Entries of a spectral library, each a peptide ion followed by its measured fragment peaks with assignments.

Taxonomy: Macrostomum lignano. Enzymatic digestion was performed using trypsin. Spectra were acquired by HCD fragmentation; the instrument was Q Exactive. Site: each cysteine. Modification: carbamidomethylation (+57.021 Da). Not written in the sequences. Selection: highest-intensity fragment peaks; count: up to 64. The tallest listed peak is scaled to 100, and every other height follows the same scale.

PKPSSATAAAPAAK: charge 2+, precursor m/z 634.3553
101.072  2
110.072  10
115.087  3
122.081  9
129.102  100 <y1-H2O>
130.087  4 <y1-NH3>
136.062  5
136.076  5
144.063  4
147.113  6 <y1>
157.097  4
157.109  2
169.097  2
175.119  8
185.092  7
209.767  12
218.150  4 <y2>
221.104  3
226.155  34 <b2>
237.040  5
240.134  4 <int AAP>
249.098  5
253.006  3
254.114  3
254.150  3
259.023  13
267.109  8
325.150  3
331.220  4
336.131  2
386.240  21 <y4>
420.732  2 <y10-H2O^2+>
426.198  3
457.277  7 <y5>
481.239  4
489.038  6
505.004  5
512.775  2 <y12-H2O^2+>
521.780  16 <y12^2+>
526.827  3
528.321  4
531.289  2
562.643  4
562.982  3
568.272  3
584.783  2
585.829  5 <y13^2+>
586.281  3
593.293  4
599.351  4 <y7>
616.784  2
625.295  3
639.311  5
657.320  6
668.347  5
700.400  6 <y8>
753.402  5
771.439  4 <y9>
858.472  8 <y10>
882.467  3 <b10>
937.485  5
945.503  8 <y11>
1001.477  2
1042.553  39 <y12>
Estimated confidence: very strong

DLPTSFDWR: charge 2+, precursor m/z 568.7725
101.072  11
102.055  5
110.072  8
115.087  4
116.071  4
120.081  48 <immonium F>
129.102  28
130.050  4
130.065  5
130.086  4
132.081  5
133.043  5
134.993  4
136.076  20
141.102  12
143.118  6
153.102  3
155.082  3
156.102  5
159.092  16 <immonium W>
170.060  5
171.113  37 <int PT-CO>
173.129  4
175.119  26 <y1>
178.053  9
181.097  10 <int PT-H2O>
183.113  8
183.149  15 <int LP-CO>
185.164  4
186.124  4
189.087  4 <int TS>
199.108  17 <int PT>
201.106  12
201.124  91 <a2>
204.080  3
210.025  4
210.671  36
211.145  12 <int LP>
212.103  6
215.049  4
215.139  3
228.135  5
229.100  4
229.119  6 <b2>
232.075  6
268.129  6
268.166  8
303.111  4
304.290  4
325.187  10
344.171  8 <y2-NH3>
361.198  100 <y2>
403.211  6
410.275  6
454.717  10 <y7^2+>
476.224  5 <y3>
541.344  8
548.233  8 <int PTSFD>
623.293  6 <y4>
688.411  4
710.326  26 <y5>
811.375  30 <y6>
906.520  9
908.427  19 <y7>
Estimated confidence: very strong

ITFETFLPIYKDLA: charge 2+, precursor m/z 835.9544
102.055  5 <immonium E>
104.053  4
110.071  5
120.081  100 <immonium F>
129.102  49
136.076  10 <immonium Y>
142.123  19
159.092  5
183.149  25
187.144  33 <a2>
197.129  24 <b2-H2O>
201.123  7
203.118  5
211.144  26
213.087  7
215.139  22 <b2>
221.129  34
226.118  6
229.118  5
231.113  6
233.164  7
244.129  6
249.123  35
258.123  4
261.160  9
277.118  21
292.166  36
299.174  7
317.185  5
324.227  4 <int LPI>
344.197  23 <b3-H2O>
357.212  6 <int KDL>
360.156  19 <int TFE-H2O>
362.207  12 <b3>
374.208  22 <int PIY>
378.166  26 <int TFE>
385.207  6
407.191  7 <int YKD>
443.193  5
445.243  6
446.261  21 <y4>
461.202  8
473.240  5 <b4-H2O>
479.215  5 <int TFET>
487.289  4 <int LPIY>
491.250  5 <b4>
502.303  19 <int PIYK>
507.222  6
519.527  4
520.275  8 <int IYKD>
574.290  4 <b5-H2O>
590.259  7
599.317  8
608.268  4
609.325  16 <y5>
615.384  4
617.330  26 <int PIYKD>
702.420  5
712.402  4
721.354  7 <b6-H2O>
730.415  21 <int PIYKDL>
739.366  4 <b6>
749.884  7
819.462  29 <y7>
Estimated confidence: very strong